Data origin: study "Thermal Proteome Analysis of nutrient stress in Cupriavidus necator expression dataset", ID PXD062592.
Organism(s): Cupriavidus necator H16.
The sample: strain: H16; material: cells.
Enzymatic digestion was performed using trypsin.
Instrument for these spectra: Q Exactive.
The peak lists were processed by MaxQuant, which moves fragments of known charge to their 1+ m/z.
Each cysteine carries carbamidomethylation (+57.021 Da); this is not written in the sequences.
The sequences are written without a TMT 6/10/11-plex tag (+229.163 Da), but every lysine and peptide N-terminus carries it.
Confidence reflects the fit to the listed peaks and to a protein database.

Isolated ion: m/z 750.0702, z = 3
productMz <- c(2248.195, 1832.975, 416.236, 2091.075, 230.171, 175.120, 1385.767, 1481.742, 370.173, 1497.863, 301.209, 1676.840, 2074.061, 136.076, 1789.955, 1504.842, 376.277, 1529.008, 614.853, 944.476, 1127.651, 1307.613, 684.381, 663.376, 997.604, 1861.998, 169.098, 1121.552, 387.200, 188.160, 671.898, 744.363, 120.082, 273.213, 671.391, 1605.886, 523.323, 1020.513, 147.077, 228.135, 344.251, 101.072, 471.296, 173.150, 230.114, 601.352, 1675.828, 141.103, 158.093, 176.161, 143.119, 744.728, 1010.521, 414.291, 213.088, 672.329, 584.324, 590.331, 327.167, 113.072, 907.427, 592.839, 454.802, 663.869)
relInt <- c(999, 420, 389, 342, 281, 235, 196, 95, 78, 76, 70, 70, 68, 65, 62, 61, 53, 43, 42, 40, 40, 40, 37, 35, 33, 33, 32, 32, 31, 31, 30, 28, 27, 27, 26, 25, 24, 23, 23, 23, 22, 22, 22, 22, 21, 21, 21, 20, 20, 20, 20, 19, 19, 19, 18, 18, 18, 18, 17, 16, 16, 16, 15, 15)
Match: ADPAKGETLYTQGAPDR (0.99)
Elemental formula: C92[13C]8H160N24[15N]2O32
Protein match: C-type cytochrome (H16_A3451, Q0K652)
Taxon: Cupriavidus necator
Measured neutral mass: 2247.189 Da
Matched peaks:
precursor 2248.195
y15 1832.975
b2 416.236
cleaved tag 230.171
y1 175.120
y3-NH3 370.173
b1 301.209
b16 2074.061
immonium Y 136.076
b10 1504.842
b8 2+ 614.853
b7 1127.651
y12 1307.613
b14 1861.998
y10 1121.552
y3 387.200
b9 2+ 13C 671.898
y7 744.363
a1 273.213
b9 2+ 671.391
b11 1605.886
y9 1020.513
immonium Q 101.072
b5 2+ 471.296
y1-NH3 158.093
b4 584.324
y8 907.427